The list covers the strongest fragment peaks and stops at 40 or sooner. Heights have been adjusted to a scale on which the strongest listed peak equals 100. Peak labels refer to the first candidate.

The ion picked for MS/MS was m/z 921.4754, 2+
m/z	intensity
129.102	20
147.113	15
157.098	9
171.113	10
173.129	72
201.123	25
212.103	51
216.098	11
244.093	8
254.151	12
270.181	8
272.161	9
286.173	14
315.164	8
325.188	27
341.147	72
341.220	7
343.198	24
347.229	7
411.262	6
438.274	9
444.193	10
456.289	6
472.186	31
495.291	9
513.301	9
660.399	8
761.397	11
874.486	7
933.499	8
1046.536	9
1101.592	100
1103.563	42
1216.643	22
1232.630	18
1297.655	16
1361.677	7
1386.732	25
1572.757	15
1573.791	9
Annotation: 147.113 y1 +K, 660.399 y6, 933.499 y8 +SW, 1101.592 y10 +PA, 1232.630 y11 +M, 1361.677 y12 +E, 1572.757 y14 +PN, 157.098 b2 +GV, 270.181 b3 +I, 129.102 a2, 325.188 internal IPN, 341.147 internal PNE, 472.186 internal PNEM
Rank 1: GVIPNEMPASWSLEALK (confidence 0.99)
PTMs: none; Molecular formula: C83H132N20O25S; Theoretical neutral mass: 1840.9393 Da; Precursor error: -1.7 ppm; Taxon: Bacillus subtilis; Order taken from the database: G1-V2, P4-N5, P8-A9, S10-W11, S12-L16

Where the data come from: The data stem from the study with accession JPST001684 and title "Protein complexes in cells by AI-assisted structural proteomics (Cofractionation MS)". Sample from Bacillus subtilis subsp. subtilis str. 168. Experimental condition: strain: 168. The digestion used trypsin. Spectra were acquired on Q Exactive.